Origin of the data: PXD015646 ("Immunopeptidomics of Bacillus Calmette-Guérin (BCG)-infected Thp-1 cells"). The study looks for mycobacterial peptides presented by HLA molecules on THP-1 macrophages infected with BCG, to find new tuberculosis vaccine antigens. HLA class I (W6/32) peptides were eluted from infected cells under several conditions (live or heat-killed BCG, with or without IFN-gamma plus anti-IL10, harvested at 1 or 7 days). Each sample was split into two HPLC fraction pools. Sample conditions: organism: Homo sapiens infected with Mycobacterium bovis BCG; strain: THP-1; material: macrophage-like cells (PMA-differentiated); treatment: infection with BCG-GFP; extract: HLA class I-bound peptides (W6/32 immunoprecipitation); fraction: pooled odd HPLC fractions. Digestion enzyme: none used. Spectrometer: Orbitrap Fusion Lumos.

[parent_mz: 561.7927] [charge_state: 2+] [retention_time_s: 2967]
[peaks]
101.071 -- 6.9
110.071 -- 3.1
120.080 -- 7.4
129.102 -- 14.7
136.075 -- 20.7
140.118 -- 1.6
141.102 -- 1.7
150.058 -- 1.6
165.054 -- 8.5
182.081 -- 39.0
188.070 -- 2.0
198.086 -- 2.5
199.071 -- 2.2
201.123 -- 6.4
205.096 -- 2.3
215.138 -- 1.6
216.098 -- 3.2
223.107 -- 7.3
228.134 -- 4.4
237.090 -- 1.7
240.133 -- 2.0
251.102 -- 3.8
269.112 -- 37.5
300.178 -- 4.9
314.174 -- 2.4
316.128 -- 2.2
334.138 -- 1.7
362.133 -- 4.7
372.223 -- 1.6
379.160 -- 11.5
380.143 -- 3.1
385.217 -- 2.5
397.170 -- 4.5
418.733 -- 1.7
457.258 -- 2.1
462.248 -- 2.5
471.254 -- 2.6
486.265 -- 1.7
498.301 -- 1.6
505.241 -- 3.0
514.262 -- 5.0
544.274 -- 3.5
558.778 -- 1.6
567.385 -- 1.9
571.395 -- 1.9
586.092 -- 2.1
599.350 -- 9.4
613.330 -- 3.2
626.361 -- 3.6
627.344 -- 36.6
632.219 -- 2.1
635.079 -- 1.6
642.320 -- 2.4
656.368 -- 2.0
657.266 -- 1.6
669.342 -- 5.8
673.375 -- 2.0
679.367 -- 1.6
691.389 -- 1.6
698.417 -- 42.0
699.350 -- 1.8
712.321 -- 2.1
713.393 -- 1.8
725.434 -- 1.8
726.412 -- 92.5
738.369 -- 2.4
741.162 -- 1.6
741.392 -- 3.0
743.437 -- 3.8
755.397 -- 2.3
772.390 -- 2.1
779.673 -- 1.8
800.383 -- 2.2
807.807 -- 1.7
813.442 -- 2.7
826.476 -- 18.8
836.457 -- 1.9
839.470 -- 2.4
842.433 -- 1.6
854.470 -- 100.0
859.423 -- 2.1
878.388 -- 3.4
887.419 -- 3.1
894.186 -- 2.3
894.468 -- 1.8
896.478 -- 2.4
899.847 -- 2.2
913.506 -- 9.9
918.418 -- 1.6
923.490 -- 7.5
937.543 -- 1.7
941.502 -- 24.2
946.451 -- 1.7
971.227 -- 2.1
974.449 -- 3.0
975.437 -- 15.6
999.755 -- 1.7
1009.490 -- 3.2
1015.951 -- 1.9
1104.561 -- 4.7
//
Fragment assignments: b7 854.470 | b6 726.412 | a6 698.417 | y1 182.081 | y2 269.112 | b5 627.344 | b8 941.502 | imm(Y) 136.075 | a7 826.476 | y3-H2O 379.160 | a8 913.506 | a5 599.350 | b8-H2O 923.490 | imm(Q) 101.071 | a2 201.123 | b4 514.262 | y3 397.170 | int. VQ 228.134 | y2-H2O 251.102 | y8 1009.490 | int. QS 216.098 | y3-NH3 380.143 | b8^2 471.254 | int. QS-H2O 198.086 | b8-H2O^2 462.248 | b3 385.217 | b5^2 314.174 | y6 738.369 | b7-H2O 836.457 | y7 894.468 | a4 486.265 | b7-H2O^2 418.733 | int. RELV 498.301
Suggested sequence: LDRELVQSY
Estimated probability: 99%
Other contenders: n/a
Molecular formula: C49H79N13O17
Calculated mass: 1121.5717 Da
Intensity explained: 72%
Bonds covered: 8 of 8
Precursor neutral mass: 1121.571 Da